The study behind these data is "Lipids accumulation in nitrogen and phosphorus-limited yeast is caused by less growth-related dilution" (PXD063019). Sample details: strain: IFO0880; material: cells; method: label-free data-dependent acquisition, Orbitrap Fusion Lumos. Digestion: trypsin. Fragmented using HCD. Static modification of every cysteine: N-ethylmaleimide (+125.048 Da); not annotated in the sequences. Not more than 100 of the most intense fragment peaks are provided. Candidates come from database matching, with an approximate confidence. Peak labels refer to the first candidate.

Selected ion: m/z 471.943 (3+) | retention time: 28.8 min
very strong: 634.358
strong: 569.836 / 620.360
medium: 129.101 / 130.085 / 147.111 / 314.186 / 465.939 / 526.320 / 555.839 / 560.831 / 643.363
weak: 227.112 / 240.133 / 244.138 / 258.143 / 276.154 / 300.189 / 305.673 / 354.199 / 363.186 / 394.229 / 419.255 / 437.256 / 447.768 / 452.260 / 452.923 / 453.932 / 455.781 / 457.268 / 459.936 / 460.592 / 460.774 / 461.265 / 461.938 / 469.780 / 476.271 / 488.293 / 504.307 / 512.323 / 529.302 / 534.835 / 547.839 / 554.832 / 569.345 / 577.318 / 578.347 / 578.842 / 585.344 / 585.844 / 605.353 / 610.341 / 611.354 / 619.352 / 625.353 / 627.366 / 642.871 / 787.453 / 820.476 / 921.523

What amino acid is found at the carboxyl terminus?
The residue is lysine (K).

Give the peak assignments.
{"147.111": "y1", "276.154": "y2", "363.186": "y3", "476.271": "y4", "577.318": "y5", "787.453": "y7", "394.229": "y7++", "529.302": "y9++", "585.844": "y10++", "244.138": "b2", "627.366": "b5", "314.186": "b5++", "419.255": "b7++", "469.780": "b8++", "526.320": "b9++", "569.836": "b10++", "634.358": "b11++", "129.101": "y1-H2O", "130.085": "y1-NH3", "258.143": "y2-H2O", "227.112": "b2-NH3", "610.341": "b5-NH3", "305.673": "b5-NH3++", "354.199": "b6-NH3++", "820.476": "b7-NH3", "921.523": "b8-NH3", "460.774": "b8-H2O++", "461.265": "b8-NH3++", "560.831": "b10-H2O++", "625.353": "b11-H2O++", "465.939": "precursor-H2O+++"}

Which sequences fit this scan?
SRLNRPLTLSEK
ID confidence: 99%